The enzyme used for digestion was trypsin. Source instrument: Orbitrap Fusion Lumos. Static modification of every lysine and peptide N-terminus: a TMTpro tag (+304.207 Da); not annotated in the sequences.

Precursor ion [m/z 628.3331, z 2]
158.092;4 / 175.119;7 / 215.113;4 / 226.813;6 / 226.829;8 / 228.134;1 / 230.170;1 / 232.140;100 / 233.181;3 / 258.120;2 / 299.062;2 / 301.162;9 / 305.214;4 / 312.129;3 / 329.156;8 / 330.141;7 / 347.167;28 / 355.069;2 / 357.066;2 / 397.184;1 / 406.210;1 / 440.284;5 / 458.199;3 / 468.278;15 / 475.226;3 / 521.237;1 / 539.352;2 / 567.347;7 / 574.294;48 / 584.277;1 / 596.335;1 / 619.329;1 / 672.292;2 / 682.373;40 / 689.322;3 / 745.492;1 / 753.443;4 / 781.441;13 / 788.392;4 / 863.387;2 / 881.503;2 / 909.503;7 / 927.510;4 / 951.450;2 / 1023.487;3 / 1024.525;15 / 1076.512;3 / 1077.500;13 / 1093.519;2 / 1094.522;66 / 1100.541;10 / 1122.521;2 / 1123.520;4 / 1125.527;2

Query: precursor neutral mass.
Mass (neutral) 1254.652 Da, computed as (m/z − 1.00728) × 2.

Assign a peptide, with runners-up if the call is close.
YVDVQN[+0.9840]GR
Match confidence: 99%
Alternative assignments: none

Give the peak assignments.
158.092 -> y_1-NH3, 175.119 -> y_1, 215.113 -> y_2-NH3, 228.134 -> internal VQ, 232.140 -> y_2, 305.214 -> intact tag, 329.156 -> y_3-H2O, 330.141 -> y_3-NH3, 347.167 -> y_3, 440.284 -> a_1, 458.199 -> y_4-NH3, 468.278 -> b_1, 475.226 -> y_4, 539.352 -> a_2, 567.347 -> b_2, 574.294 -> y_5, 619.329 -> parent-H2O(2+), 672.292 -> y_6-NH3, 682.373 -> b_3, 689.322 -> y_6, 753.443 -> a_4, 781.441 -> b_4, 788.392 -> y_7, 881.503 -> a_5, 909.503 -> b_5, 1024.525 -> b_6

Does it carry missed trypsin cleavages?
It has none.